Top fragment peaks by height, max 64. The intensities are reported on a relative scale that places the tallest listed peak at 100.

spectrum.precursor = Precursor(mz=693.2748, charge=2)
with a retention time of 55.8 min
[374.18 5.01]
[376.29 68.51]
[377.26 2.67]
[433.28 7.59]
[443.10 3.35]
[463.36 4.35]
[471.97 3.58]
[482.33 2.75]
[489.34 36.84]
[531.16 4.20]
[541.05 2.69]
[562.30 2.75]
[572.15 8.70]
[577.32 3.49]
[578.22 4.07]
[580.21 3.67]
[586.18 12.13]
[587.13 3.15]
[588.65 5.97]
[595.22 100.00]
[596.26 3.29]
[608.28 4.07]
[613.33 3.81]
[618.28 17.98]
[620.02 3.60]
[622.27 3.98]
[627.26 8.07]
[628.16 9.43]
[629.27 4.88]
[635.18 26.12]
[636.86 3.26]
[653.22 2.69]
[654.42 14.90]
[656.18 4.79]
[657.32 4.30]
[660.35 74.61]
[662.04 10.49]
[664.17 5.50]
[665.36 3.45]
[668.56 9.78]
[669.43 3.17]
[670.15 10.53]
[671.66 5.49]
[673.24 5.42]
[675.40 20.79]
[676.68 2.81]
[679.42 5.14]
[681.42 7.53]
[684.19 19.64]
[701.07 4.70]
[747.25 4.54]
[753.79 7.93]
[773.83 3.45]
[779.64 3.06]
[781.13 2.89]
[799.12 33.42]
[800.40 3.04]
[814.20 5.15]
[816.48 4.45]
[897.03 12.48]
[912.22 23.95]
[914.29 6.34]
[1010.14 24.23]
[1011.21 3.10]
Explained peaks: y1 +K(tmt) at 376.29; y2 +L at 489.34; y3 +E at 618.28; y4 +E at 747.25; y5 +S(ph) at 914.29; b3 +(ac)-S(ph)DF at 471.97; b6 +S(ph)EE at 897.03; b7 +L at 1010.14; y5-H3PO4 at 816.48; b4-H3PO4 at 541.05; b5-H3PO4 at 670.15; b6-H3PO4 at 799.12; b7-H3PO4 at 912.22; prec-H2O^2+ at 684.19; y1 13C at 377.26; b7 13C at 1011.21
Peptide: (ac)-S(ph)DFS(ph)EELK(tmt)
Reliability: confident, 99%
Next best: none close
Monoisotopic mass: 1384.5404 Da | Error: -3.8 ppm | Intensity explained: 38% | Cleavages seen: 5 of 7 | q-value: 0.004 | Source protein: TATA box-binding protein-associated factor RNA polymerase I subunit A (TAF1A, Q15573) | Residues: 2-9 | Order not shown by the fragments: S1-F3

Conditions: Sample species: Homo sapiens. Recorded for this sample: strain: HEK293T; material: cells; extract: phosphopeptide enrichment (Fe-NTA); fraction: 2. For digestion, trypsin was used. Precursors were fragmented using CID; instrument: Orbitrap Fusion Lumos. Fragment tolerance: 0.5 m/z.